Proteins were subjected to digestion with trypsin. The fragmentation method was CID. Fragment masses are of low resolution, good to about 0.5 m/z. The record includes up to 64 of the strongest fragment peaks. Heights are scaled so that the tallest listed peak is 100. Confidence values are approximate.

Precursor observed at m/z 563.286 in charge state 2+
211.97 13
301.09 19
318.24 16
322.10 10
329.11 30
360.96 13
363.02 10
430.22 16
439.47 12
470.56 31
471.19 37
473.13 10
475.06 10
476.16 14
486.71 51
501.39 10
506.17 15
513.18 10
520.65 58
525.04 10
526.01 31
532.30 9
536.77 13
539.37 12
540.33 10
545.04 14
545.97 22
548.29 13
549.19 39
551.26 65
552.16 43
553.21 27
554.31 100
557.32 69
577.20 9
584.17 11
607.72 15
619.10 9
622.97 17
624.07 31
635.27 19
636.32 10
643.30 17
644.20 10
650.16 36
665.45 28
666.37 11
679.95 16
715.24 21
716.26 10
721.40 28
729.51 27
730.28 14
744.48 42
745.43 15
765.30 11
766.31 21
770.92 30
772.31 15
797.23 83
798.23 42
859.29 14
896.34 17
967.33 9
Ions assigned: 554.31 is parent-18^2, 797.23 is y7, 798.23 is y7 isotope, 549.19 is y5, 650.16 is y6, 329.11 is b4, 301.09 is a4, 896.34 is y8, 476.16 is b5, 211.97 is b3-18, 577.20 is b6, 967.33 is y9
Sequence: GTAVFTCDIAK (0.85)
Elemental formula: C49H80N12O16S
Calculated monoisotopic mass: 1124.5536 Da
Bonds covered: 5 of 10
Neutral mass: 1124.557 Da
Order taken from the database: G1-T2, C7-K11